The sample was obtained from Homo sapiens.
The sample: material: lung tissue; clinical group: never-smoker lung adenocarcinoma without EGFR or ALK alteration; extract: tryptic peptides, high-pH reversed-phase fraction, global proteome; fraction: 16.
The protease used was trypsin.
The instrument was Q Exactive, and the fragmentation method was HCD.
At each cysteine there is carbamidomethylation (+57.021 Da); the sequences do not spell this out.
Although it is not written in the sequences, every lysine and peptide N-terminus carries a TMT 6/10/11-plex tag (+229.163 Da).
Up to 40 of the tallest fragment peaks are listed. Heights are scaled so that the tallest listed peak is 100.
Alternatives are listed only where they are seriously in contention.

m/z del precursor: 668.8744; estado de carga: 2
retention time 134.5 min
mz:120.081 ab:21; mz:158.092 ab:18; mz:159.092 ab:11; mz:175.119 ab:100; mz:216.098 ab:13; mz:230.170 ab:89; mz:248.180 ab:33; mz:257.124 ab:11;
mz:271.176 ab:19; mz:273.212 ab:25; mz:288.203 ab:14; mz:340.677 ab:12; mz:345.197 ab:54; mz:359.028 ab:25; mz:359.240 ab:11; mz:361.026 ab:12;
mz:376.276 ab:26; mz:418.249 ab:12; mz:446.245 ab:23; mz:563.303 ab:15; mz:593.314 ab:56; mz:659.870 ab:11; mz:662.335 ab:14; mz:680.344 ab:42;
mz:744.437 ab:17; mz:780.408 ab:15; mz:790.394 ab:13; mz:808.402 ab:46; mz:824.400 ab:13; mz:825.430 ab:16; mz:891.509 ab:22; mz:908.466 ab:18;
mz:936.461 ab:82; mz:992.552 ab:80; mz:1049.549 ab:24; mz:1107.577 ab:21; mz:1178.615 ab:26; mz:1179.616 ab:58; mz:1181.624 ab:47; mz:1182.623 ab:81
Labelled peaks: immonium F = 120.081; y1-NH3 = 158.092; y1 = 175.119; internal-SQ = 216.098; tag ion = 230.170; internal-QQ = 257.124; y2-NH3 = 271.176; y2 = 288.203; b1 = 345.197; a2 = 418.249; b2 = 446.245; b3 = 593.314; precursor-H2O++ = 659.870; b4-H2O = 662.335; b4 = 680.344; y6 = 744.437; a5 = 780.408; b5-H2O = 790.394; b5 = 808.402; y7 = 891.509; a6 = 908.466; b6 = 936.461; y8 = 992.552; b7 = 1049.549
Ranked matches: {"DTFSQQILR": "very high"}
Molecular formula: C56[13C]4H98N15[15N]O18; Precursor mass error: -0.5 ppm; Share of listed intensity explained: 65%; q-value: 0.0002; Source protein: Importin-13 (IPO13, O94829); Organism: Homo sapiens; Order not fixed by the main ion series: none